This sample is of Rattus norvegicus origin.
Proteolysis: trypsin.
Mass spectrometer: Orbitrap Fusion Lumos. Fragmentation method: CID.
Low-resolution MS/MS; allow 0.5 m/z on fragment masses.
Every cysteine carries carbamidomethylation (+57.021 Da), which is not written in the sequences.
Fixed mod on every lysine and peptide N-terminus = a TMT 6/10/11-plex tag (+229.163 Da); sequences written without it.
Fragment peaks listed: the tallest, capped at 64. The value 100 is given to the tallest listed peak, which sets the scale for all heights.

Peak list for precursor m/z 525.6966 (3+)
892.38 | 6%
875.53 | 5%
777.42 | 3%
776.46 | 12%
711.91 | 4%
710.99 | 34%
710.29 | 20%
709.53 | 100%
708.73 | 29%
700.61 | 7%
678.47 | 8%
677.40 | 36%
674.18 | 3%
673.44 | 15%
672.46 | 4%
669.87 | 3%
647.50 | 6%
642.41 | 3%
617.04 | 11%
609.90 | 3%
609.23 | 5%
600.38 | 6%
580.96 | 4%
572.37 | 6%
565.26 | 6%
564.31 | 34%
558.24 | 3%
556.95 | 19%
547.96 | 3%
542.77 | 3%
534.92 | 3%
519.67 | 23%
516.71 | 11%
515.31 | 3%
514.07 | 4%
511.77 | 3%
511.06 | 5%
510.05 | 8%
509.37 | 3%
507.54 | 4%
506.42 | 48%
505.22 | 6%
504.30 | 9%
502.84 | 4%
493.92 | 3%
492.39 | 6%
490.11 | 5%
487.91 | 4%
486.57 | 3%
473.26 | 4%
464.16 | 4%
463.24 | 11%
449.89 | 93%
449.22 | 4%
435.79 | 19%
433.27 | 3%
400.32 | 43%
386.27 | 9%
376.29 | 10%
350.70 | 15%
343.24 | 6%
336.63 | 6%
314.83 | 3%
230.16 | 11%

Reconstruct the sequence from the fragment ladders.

The 3+ precursor at m/z 525.6966 corresponds to a neutral mass of 1574.068 Da.

For the y series, read from the C-terminus and start from water plus a proton (19.018):
y1 376.29: +357.27 = K(+229.16)
y2 463.24: +86.95 = S
y3 564.31: +101.07 = T
y4 677.40: +113.09 = L/I
y5 776.46: +99.06 = V
y6 875.53: +99.07 = V
Taking the last y ion from MH+ leaves 699.55 = a gap, perhaps K(+229.16) + L/I, after taking off the terminal +229.16

The b ladder begins at 1.007 (a proton) and is read from the N-terminus:
b1 343.24: +342.23 = L/I with the terminal +229.16
b2 700.61: +357.37 = K(+229.16)

The spectrum matches LKVVITSK, whose calculated mass is 1574.074 Da. The masses do not tell L from I, so that choice is not read from the ladders.

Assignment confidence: high, 99%
Fragment ions:
ion	m/z
b1	343.24
b2++	350.70
y1	376.29
b3++	400.32
b4++	449.89
y2	463.24
y2 13C	464.16
b5++	506.42
prec-H2O+++	519.67
b6++	556.95
y3	564.31
y3 13C	565.26
b7++	600.38
y7++	617.04
a2	672.46
y4	677.40
y4 13C	678.47
b2	700.61
y5	776.46
y5 13C	777.42
y6	875.53